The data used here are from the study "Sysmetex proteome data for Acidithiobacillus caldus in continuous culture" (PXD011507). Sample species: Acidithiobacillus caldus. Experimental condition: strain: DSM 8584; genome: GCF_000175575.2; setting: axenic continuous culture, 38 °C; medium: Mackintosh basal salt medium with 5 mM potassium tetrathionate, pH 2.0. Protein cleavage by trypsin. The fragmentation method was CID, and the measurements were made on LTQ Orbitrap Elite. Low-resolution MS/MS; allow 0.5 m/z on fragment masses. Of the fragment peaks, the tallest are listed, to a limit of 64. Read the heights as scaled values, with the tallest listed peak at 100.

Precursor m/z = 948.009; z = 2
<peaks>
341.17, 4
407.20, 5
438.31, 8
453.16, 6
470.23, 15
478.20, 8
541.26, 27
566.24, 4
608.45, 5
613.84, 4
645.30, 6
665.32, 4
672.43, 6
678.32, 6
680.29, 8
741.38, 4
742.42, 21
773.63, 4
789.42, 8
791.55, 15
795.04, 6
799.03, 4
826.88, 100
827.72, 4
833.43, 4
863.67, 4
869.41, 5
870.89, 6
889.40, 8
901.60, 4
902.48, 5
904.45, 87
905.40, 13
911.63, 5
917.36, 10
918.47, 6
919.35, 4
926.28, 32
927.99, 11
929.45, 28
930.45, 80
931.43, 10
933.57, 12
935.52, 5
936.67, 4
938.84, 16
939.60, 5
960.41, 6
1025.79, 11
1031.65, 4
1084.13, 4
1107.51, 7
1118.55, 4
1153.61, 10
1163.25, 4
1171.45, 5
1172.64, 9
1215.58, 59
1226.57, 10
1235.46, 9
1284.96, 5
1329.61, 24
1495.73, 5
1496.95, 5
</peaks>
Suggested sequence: EIPLLNPSAAM(+15.99)PTLGAAGR (0.99)
Monoisotopic mass: 1893.9982 Da; Explained intensity: 36%; Cleavages seen: 10 of 18; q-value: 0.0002; Observed mass: 1894.003 Da
Matched peaks: b4 453.16 | b5 566.24 | y13++ 608.45 | y7 645.30 | y14++ 665.32 | b6 680.29 | y8 742.42 | y17++ 826.88 | y9 889.40 | b9-H2O 917.36 | b9 935.52 | precursor-H2O++ 938.84 | y10 960.41 | y11 1031.65 | y12 1118.55 | b11 1153.61 | y13 1215.58 | y14 1329.61